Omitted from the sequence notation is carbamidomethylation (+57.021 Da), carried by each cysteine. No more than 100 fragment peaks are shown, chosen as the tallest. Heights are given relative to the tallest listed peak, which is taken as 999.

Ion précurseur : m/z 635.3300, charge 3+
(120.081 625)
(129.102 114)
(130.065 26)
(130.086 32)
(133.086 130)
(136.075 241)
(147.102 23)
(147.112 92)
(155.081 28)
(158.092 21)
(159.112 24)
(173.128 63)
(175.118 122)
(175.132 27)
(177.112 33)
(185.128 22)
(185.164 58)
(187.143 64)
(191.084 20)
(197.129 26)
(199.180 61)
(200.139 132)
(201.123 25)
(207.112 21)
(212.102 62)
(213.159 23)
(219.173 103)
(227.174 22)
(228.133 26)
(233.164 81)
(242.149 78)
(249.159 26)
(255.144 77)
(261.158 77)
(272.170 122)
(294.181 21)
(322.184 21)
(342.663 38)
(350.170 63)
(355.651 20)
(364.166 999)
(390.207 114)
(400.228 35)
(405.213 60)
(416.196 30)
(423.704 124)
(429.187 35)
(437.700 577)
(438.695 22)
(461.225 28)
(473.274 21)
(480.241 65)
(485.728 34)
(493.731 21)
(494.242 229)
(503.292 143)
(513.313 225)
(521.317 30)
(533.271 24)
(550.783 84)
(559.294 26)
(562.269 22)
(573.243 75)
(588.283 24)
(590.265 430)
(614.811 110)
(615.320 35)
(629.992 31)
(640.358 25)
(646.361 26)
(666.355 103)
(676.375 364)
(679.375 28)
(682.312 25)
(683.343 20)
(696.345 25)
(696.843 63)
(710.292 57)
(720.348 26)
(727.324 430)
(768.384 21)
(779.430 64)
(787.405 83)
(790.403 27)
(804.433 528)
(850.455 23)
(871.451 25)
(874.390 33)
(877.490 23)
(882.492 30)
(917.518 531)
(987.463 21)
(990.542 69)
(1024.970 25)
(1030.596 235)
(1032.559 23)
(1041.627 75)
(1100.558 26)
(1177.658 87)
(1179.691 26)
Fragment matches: 120.081 -> imm F; 136.075 -> imm Y; 158.092 -> y1-NH3; 175.118 -> y1; 199.180 -> internal LL-CO; 227.174 -> internal LL; 233.164 -> internal FL-CO; 242.149 -> internal LQ; 255.144 -> y2-NH3; 261.158 -> internal FL; 272.170 -> y2; 355.651 -> b5-NH3 2+; 364.166 -> b5 2+; 400.228 -> y3; 405.213 -> internal LQY; 429.187 -> b6-NH3 2+; 437.700 -> b6 2+; 461.225 -> b3; 485.728 -> b7-NH3 2+; 494.242 -> b7 2+; 513.313 -> y4; 533.271 -> internal QYLQ; 550.783 -> b8 2+; 562.269 -> a4; 573.243 -> b4-NH3; 590.265 -> b4; 614.811 -> b9 2+; 676.375 -> y5; 696.345 -> b10 2+; 710.292 -> b5-NH3; 727.324 -> b5; 787.405 -> y6-NH3; 804.433 -> y6; 874.390 -> b6; 917.518 -> y7; 1030.596 -> y8; 1100.558 -> b8; 1177.658 -> y9
Rank 1: [+43.0058]-RNFEHFLLQYLQPR
Confidence: good, 90%
Elemental formula: C88H130N26O22
Intensity explained: 71%
Bonds covered: 11 of 13
Protein match: Mitochondrial tRNA-specific 2-thiouridylase 1 (TRMU, O75648)
Observed mass: 1902.968 Da

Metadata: Source species: Homo sapiens. The peptides result from digestion with trypsin. Fragmentation = HCD.